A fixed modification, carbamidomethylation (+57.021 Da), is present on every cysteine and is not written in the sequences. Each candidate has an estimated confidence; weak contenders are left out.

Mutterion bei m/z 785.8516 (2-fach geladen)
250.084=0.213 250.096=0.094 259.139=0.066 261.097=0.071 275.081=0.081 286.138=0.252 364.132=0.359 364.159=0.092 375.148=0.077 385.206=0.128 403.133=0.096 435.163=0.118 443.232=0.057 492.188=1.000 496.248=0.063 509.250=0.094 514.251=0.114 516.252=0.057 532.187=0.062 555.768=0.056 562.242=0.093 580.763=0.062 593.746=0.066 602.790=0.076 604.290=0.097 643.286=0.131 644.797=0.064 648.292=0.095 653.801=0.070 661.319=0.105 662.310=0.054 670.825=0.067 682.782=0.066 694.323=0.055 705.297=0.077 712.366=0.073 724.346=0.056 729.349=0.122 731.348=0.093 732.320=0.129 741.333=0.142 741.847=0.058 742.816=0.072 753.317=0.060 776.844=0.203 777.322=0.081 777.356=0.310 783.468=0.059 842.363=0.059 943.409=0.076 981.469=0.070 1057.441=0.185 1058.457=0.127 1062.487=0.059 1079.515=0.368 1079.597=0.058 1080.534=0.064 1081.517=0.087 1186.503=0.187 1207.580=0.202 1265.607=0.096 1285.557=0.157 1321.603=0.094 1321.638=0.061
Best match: GEVVENTHNVGAGGCA [0.99]
Modified residues: only the fixed ones; Chemical formula: C62H99N21O25S; Calculated mass: 1569.6842 Da; Precursor error: +2.8 ppm; Protein: Gastrokine-2 (GKN2, Q86XP6); Residues: 151-166
Fragment assignments: 250.084: y2, 275.081: internal-GGC, 286.138: b3, 364.132: y4, 385.206: b4, 435.163: y5, 492.188: y6, 496.248: b5-H2O, 514.251: b5, 593.746: y12++, 604.290: b12++, 643.286: y13++, 661.319: b14++, 705.297: y8, 729.349: b7, 732.320: b15-H2O++, 741.333: b15++, 776.844: prec-H2O++, 777.322: prec-NH3++, 842.363: y9, 943.409: y10, 1057.441: y11, 1062.487: b10-NH3, 1079.515: b10, 1186.503: y12, 1207.580: b12, 1285.557: y13, 1321.603: b14

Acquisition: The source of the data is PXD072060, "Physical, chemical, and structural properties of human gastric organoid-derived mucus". Species in the dataset: Homo sapiens and Sus scrofa domesticus. The proteins underwent trypsin digestion. Analysis was carried out on Bruker Daltonics timsTOF series.